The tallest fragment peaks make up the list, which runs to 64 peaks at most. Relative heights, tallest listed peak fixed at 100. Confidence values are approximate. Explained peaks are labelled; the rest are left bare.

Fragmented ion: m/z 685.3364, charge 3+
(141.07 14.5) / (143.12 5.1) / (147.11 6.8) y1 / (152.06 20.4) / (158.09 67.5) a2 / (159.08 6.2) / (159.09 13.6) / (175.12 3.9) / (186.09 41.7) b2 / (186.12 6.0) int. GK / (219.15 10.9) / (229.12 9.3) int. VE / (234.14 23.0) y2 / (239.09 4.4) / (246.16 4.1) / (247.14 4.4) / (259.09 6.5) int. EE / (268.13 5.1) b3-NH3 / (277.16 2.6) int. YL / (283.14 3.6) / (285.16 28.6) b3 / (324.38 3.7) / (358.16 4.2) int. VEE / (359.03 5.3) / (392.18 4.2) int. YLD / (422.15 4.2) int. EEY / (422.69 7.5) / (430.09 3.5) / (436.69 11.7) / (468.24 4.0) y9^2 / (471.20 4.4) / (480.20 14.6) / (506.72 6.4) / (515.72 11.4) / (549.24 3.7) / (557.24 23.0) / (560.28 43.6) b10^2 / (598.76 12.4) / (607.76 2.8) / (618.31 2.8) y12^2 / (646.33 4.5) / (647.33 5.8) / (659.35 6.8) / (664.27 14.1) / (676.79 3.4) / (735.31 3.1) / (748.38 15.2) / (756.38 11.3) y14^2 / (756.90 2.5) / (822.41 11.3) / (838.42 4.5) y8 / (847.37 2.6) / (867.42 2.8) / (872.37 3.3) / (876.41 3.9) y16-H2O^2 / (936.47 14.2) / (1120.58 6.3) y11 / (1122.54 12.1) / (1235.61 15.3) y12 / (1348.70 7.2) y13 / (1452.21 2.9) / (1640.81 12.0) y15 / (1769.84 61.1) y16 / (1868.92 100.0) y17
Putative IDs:
* NAVEEYLDGKPTSSDTISK (0.99)
Elemental formula: C87H140N22O35
Theoretical neutral mass: 2052.9851 Da
Precursor error: +1.1 ppm
Explained intensity: 61%
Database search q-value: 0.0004
Taxon: Caenorhabditis elegans
Order not shown by the fragments: N1-A2, G9-K10, T12-I17

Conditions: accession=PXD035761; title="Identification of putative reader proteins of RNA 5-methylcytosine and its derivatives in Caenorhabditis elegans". This one is from Caenorhabditis elegans. Conditions of this sample: material: whole worm lysate, RNA bait pulldown; time: gravid adult; medium: NGM plates with E. coli HB101. Peptides were generated by digestion with trypsin. Spectrometer: Q Exactive. The software merged each recognised isotope cluster into one peak at charge 1.